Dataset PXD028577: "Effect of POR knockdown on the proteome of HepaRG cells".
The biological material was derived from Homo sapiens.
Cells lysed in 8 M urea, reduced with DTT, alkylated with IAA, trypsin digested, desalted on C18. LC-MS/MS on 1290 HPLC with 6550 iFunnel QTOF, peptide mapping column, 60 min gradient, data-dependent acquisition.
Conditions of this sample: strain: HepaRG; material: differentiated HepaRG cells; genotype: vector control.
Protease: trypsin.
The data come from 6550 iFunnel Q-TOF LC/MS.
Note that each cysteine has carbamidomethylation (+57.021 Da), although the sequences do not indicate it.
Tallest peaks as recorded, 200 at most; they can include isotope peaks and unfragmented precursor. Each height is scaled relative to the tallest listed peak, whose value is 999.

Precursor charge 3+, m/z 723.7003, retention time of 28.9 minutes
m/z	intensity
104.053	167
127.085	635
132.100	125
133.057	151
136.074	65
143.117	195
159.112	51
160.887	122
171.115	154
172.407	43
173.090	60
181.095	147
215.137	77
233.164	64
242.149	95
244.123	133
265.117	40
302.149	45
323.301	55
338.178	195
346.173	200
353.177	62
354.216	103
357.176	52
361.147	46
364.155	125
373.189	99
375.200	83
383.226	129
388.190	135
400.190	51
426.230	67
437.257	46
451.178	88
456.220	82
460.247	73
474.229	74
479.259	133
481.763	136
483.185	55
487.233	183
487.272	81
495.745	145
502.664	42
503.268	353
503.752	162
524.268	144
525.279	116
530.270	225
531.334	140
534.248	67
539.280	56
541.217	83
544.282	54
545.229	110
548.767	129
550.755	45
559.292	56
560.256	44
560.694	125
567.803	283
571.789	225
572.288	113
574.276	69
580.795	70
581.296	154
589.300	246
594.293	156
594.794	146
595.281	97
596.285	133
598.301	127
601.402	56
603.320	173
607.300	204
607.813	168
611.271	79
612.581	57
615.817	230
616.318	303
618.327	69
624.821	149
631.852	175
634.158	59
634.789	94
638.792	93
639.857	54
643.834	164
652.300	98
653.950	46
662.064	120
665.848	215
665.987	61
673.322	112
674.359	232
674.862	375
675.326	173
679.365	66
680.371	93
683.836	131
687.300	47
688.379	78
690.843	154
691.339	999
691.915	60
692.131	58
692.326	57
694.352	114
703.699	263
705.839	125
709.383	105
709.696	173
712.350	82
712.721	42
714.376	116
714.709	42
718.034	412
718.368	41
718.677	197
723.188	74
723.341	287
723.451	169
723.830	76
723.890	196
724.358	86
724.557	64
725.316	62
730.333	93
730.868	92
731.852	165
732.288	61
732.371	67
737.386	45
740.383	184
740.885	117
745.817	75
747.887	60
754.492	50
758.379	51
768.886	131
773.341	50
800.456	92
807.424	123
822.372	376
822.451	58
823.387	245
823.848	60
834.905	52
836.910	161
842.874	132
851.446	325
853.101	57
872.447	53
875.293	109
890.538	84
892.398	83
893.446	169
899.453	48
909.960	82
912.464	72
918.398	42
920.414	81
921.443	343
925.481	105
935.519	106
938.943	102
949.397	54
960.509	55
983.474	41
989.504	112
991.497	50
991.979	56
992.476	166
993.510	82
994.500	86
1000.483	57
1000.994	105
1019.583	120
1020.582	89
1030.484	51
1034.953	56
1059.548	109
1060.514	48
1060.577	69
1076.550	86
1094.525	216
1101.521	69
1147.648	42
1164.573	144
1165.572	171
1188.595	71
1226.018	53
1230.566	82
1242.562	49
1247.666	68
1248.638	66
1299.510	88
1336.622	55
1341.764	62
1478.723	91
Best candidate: [+43.0058]-IGHPAPNFKATAVMPDGQFK - very low, 25%; or IGHPAPNFK[+43.0058]ATAVMPDGQFK - very low, 10%
Too few site-determining ions to place the modification firmly.
Annotated peaks (first sequence): 104.053 = immonium M; 302.149 = internal AVM; 346.173 = y6^2+; 357.176 = b7-NH3^2+; 479.259 = y4; 503.268 = b9^2+; 530.270 = b10-NH3^2+; 545.229 = internal PDGQF; 574.276 = y11-NH3^2+; 580.795 = b11-NH3^2+; 589.300 = b11^2+; 594.293 = y5; 598.301 = b6-H2O; 615.817 = b12-H2O^2+; 616.318 = b6; 624.821 = b12^2+; 665.848 = b13-NH3^2+; 673.322 = y6-H2O; 674.359 = b13^2+; 674.862 = b13^2+ M+1; 691.339 = y6; 712.350 = b7-H2O; 718.034 = precursor-NH3^3+; 718.368 = precursor-NH3^3+ M+1; 730.868 = b14-H2O^2+; 768.886 = y14-NH3^2+; 822.372 = y7; 836.910 = b16-H2O^2+; 909.960 = y17^2+; 921.443 = y8; 992.476 = y9; 1059.548 = b10-NH3; 1076.550 = b10; 1164.573 = y11; 1165.572 = y11 M+1; 1248.638 = b12; 1478.723 = b14